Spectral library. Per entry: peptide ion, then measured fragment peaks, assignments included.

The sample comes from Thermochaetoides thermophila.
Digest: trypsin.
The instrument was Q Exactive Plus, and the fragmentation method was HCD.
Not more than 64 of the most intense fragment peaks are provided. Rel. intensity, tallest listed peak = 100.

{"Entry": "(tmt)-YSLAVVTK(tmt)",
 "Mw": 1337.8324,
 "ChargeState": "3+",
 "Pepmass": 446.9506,
 "m_z": [120.080, 143.117, 167.055, 171.149, 173.128, 173.468, 199.144, 201.123, 223.063, 225.043, 230.170, 239.165, 248.102, 274.118, 279.693, 317.123, 359.027, 361.025, 365.237, 375.272, 376.275, 393.232, 433.296, 452.270, 459.312, 462.254, 476.320, 477.322, 480.264, 487.306, 558.380, 560.395, 565.353, 575.337, 575.388, 576.390, 592.353, 593.348, 615.344, 636.391, 647.428, 657.452, 663.384, 664.385, 675.459, 735.459, 762.455, 763.454, 862.523],
 "int": [6, 1, 1, 4, 4, 2, 1, 2, 1, 1, 11, 2, 2, 2, 1, 5, 3, 7, 2, 1, 36, 6, 2, 2, 2, 3, 3, 88, 21, 4, 5, 3, 10, 4, 1, 35, 2, 47, 1, 7, 3, 1, 4, 100, 5, 5, 1, 32, 1],
 "assignment": ["", "", "", "int(VV-CO)", "int(SL-CO)", "", "int(VV)", "int(SL)", "", "", "whole tag", "y2^2", "", "", "y3-H2O^2", "", "", "", "a1", "", "y1", "b1", "", "a2", "y2-H2O", "b2-H2O", "", "y2", "b2", "", "y3-H2O", "", "a3", "b3-H2O", "", "y3", "", "b3", "", "a4", "", "y4-H2O", "", "b4", "y4", "a5", "", "b5", "b6"]}
Chance of being right: 0.99

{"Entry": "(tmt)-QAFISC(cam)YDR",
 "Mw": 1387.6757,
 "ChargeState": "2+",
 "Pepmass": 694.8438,
 "m_z": [112.087, 116.070, 120.080, 133.043, 136.075, 158.092, 173.149, 173.464, 175.118, 186.152, 230.169, 247.196, 248.069, 248.180, 273.118, 296.105, 317.201, 330.232, 358.227, 376.274, 401.269, 429.264, 430.289, 436.181, 436.228, 453.208, 458.278, 480.271, 526.161, 548.337, 576.333, 596.212, 602.371, 613.237, 649.338, 661.420, 673.832, 673.933, 683.244, 685.837, 686.334, 689.417, 700.269, 752.383, 758.438, 776.449, 813.355, 845.470, 908.483, 918.471, 936.479, 959.541, 960.425, 1031.459, 1099.539, 1142.481, 1159.516, 1213.531, 1214.566, 1216.547, 1230.546, 1231.553, 1233.563, 1234.563],
 "int": [5, 3, 3, 7, 17, 6, 8, 8, 74, 4, 56, 4, 6, 15, 9, 3, 4, 16, 41, 10, 6, 27, 5, 9, 4, 4, 5, 3, 3, 6, 45, 4, 4, 4, 8, 5, 3, 3, 7, 11, 24, 38, 15, 7, 10, 18, 11, 7, 7, 5, 15, 8, 23, 47, 4, 4, 19, 4, 33, 9, 11, 41, 61, 100],
 "assignment": ["immonium R-NH3", "", "immonium F", "immonium C(cam)", "immonium Y", "y1-NH3", "", "", "y1", "", "whole tag", "", "int(SC(cam))", "", "y2-NH3", "", "", "a1", "b1", "", "a2", "b2", "", "y3-NH3", "", "y3", "", "", "int(SC(cam)YD)", "a3", "b3", "y4-NH3", "", "y4", "", "a4", "", "", "y5-NH3", "p-H2O^2", "p-NH3^2", "b4", "y5", "", "b5-H2O", "b5", "y6", "", "a6", "b6-H2O", "b6", "", "y7", "y8", "b7", "", "", "", "b8", "", "", "", "", ""]}
Chance of being right: 0.99

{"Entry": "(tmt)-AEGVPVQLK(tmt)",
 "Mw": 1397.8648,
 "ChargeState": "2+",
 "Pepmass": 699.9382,
 "m_z": [138.305, 169.133, 173.149, 173.463, 173.473, 186.152, 197.128, 229.166, 230.169, 273.212, 301.206, 325.186, 376.274, 402.253, 407.272, 430.248, 438.270, 459.275, 486.269, 487.270, 489.358, 557.340, 558.343, 584.376, 585.336, 586.338, 600.388, 616.414, 617.416, 656.414, 658.422, 659.420, 683.393, 690.932, 691.430, 716.485, 754.463, 782.459, 796.520, 812.533, 813.538, 882.521, 910.517, 912.608, 969.626, 995.610, 1023.600, 1041.614, 1080.658, 1098.670, 1169.707, 1223.729, 1224.727, 1226.729, 1240.739, 1241.742, 1242.745, 1243.751, 1244.752],
 "int": [1, 2, 3, 5, 2, 1, 2, 1, 26, 7, 11, 5, 19, 4, 2, 17, 2, 1, 1, 29, 14, 1, 33, 1, 2, 64, 2, 1, 14, 3, 4, 6, 3, 5, 7, 4, 3, 11, 2, 5, 100, 2, 12, 4, 14, 1, 8, 3, 1, 10, 10, 1, 2, 4, 4, 19, 21, 34, 45],
 "assignment": ["", "int(VP-CO)", "", "", "", "", "int(VP)", "", "whole tag", "a1", "b1", "int(PVQ)", "y1", "a2", "y5^2", "b2", "int(PVQL)", "a3", "", "b3", "y2", "", "a4", "", "", "b4", "y3-NH3", "", "y3", "", "", "", "b5", "p-H2O^2", "p-NH3^2", "y4", "a6", "b6", "", "", "y5", "a7", "b7", "y6", "y7", "a8", "b8", "", "y8-H2O", "y8", "", "", "", "", "", "", "", "", ""]}
Chance of being right: 0.99